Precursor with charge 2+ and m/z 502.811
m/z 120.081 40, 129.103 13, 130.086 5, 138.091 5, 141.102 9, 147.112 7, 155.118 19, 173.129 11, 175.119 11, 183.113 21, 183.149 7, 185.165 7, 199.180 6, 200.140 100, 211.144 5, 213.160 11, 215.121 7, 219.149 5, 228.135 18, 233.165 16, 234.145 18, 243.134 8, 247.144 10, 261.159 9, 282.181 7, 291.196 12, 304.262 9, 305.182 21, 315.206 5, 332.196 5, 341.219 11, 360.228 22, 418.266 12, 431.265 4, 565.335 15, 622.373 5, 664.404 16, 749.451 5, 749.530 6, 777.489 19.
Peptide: NLLVFLASK
Match probability: 99%
Alternative assignments: none
PTMs: none | Molecular formula: C48H81N11O12 | Bonds covered: 7 of 8 | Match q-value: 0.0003 | Residues whose order the peaks leave open: N1-L2
Fragment annotation:
m/z 120.081 40 "immonium F", 129.103 13 "y1-H2O", 130.086 5 "y1-NH3", 138.091 5 "unknown", 141.102 9 "unknown", 147.112 7 "y1", 155.118 19 "unknown", 173.129 11 "unknown", 175.119 11 "unknown", 183.113 21 "unknown", 183.149 7 "unknown", 185.165 7 "internal LV-CO", 199.180 6 "unknown", 200.140 100 "a2", 211.144 5 "unknown", 213.160 11 "internal LV", 215.121 7 "unknown", 219.149 5 "internal VF-CO", 228.135 18 "b2", 233.165 16 "internal FL-CO", 234.145 18 "y2", 243.134 8 "unknown", 247.144 10 "internal VF", 261.159 9 "internal FL", 282.181 7 "unknown", 291.196 12 "unknown", 304.262 9 "unknown", 305.182 21 "y3", 315.206 5 "unknown", 332.196 5 "internal FLA", 341.219 11 "b3", 360.228 22 "internal LVF", 418.266 12 "y4", 431.265 4 "internal VFLA", 565.335 15 "y5", 622.373 5 "unknown", 664.404 16 "y6", 749.451 5 "unknown", 749.530 6 "unknown", 777.489 19 "y7".

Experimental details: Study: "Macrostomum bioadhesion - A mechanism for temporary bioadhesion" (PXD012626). The origin of the sample is Macrostomum lignano. Recorded for this sample: strain: DV1. The peptides result from digestion with trypsin. Setup: Q Exactive, HCD.